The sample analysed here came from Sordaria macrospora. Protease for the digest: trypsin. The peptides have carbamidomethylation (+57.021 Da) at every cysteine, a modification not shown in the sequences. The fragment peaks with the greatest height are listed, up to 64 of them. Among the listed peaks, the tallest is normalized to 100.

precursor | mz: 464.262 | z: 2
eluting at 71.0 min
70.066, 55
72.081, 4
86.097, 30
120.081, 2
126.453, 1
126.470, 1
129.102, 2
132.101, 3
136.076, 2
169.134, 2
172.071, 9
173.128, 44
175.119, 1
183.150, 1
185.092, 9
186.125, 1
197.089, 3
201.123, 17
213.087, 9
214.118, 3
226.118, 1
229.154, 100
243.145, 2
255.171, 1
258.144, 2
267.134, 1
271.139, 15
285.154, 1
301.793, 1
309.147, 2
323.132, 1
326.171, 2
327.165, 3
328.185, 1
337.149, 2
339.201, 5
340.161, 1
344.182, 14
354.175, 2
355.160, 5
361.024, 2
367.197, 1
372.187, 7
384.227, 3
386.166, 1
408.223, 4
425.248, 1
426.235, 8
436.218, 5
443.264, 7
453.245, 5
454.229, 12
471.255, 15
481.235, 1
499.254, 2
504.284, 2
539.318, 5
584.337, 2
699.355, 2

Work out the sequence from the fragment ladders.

The precursor has m/z 464.262 and charge 2+, which gives a neutral mass of 926.509 Da.

y series, read from the C-terminus, beginning at water plus a proton (19.018):
y1 132.101: +113.083 = L/I
y2 229.154: +97.053 = P
y3 344.182: +115.028 = D
Beyond the last y ion, up to the whole peptide (MH+): 583.33 = a gap, left open

Stepping through the b ions from the N-terminus, beginning from a proton (1.007):
b2 201.123: +200.116 = a gap consistent with L/I + S, or T + V
b3 258.144: +57.021 = G
b4 372.187: +114.043 = N
b5 471.255: +99.068 = V
b6 584.337: +113.082 = L/I
Gap from the last b ion to MH+ - H2O: 325.17 = a gap, left open

That gives {200.116}GNVLDPL; these steps do not settle the rest. Any L could be I.

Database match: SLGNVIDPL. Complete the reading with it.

200.116 Da is SL, whose residues add up to 200.116.
The peptide's calculated mass is 926.507 Da.

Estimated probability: 99%
Ions assigned:
- immonium P, 70.066
- immonium V, 72.081
- immonium L/I, 86.097
- y1, 132.101
- internal GN, 172.071
- a2, 173.128
- internal DP-CO, 185.092
- internal NV-CO, 186.125
- b2, 201.123
- internal DP, 213.087
- internal NV, 214.118
- y2, 229.154
- b3, 258.144
- internal GNV, 271.139
- internal LGN, 285.154
- y3-H2O, 326.171
- internal VID, 328.185
- y3, 344.182
- b4-H2O, 354.175
- b4-NH3, 355.160
- b4, 372.187
- b5-H2O, 453.245
- b5-NH3, 454.229
- b5, 471.255
- b6, 584.337